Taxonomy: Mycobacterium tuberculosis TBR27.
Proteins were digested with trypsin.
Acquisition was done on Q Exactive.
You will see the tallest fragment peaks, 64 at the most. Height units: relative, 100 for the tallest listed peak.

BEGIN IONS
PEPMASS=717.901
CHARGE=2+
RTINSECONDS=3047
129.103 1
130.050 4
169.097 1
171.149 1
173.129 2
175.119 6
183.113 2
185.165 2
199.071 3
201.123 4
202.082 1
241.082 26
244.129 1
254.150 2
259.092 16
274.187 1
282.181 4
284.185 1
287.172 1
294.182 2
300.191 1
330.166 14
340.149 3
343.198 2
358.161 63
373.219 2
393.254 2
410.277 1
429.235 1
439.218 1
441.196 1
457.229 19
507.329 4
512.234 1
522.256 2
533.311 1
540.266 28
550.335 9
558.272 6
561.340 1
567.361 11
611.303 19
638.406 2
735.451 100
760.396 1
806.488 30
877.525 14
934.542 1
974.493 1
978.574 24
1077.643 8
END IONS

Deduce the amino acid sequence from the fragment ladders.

For the precursor at m/z 717.901 in charge state 2+, the neutral mass is 1433.787 Da.

y ions, from the C-terminus, starting at water plus a proton (19.018):
y1 175.119: +156.101 = R
y2 274.187: +99.068 = V
y ion 567.361: +293.174 = a gap that could be H + R
y ion 735.451: +168.090 = a gap that could be A + P
y ion 806.488: +71.037 = A
y ion 877.525: +71.037 = A
y ion 978.574: +101.049 = T
y ion 1077.643: +99.069 = V
Final y -> MH+: 357.15 = an unread stretch

b-ion ladder, read starting at the N-terminus, from a single proton (1.007):
b1 130.050: +129.043 = a gap consistent with E
b2 259.092: +129.042 = E
b3 358.161: +99.069 = V
b4 457.229: +99.068 = V
b5 558.272: +101.043 = T

Sequence with mass gaps: <gap 129.043>EVVTAA<gap 168.090><gap 293.174>VR.

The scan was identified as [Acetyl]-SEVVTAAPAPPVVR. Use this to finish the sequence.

129.043 Da is [Acetyl]-S, whose residues add up to 129.043.
168.090 Da is PA, whose residues add up to 168.090.
293.174 Da is PPV, whose residues add up to 293.174.
The whole peptide comes to 1433.788 Da, against 1433.787 measured.

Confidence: 0.99
Matched peaks: 130.05: b1, 169.10: internal AP, 173.13: internal VT-CO, 175.12: y1, 183.11: internal VT-H2O, 201.12: internal VT, 241.08: b2-H2O, 244.13: internal TAA, 259.09: b2, 274.19: y2, 282.18: internal VVT-H2O, 294.18: internal PPV, 300.19: internal VVT, 330.17: a3, 340.15: b3-H2O, 343.20: internal VTAA, 358.16: b3, 393.25: internal PPVV, 429.24: a4, 439.22: b4-H2O, 457.23: b4, 540.27: b5-H2O, 550.34: y5-NH3, 558.27: b5, 561.34: internal PAPPVV, 567.36: y5, 611.30: b6-H2O, 735.45: y7, 806.49: y8, 877.53: y9, 978.57: y10, 1077.64: y11